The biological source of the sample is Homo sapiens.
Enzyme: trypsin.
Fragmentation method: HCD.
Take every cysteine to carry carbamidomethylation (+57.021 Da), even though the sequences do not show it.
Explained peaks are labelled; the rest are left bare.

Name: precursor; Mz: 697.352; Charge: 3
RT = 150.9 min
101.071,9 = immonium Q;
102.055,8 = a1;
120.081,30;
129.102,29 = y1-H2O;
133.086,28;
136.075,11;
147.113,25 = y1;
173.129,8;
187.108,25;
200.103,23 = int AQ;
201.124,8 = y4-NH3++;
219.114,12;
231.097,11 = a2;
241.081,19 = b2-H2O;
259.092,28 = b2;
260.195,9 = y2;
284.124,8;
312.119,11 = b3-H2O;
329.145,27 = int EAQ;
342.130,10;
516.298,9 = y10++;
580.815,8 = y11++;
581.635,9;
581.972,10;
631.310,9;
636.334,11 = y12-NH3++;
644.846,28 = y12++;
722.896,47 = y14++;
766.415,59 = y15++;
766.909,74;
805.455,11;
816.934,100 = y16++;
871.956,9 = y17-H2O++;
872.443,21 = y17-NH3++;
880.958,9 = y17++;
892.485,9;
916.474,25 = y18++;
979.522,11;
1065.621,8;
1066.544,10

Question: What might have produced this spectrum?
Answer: EEAQTSGVQEAETRVGSALK
Chance of being right: 99%

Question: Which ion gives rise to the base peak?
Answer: m/z 816.934 is y16++: the last 16 residues (TSGVQEAETRVGSALK), charge 2+.

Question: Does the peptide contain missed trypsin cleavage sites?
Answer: Number missed: 1, directly after R14.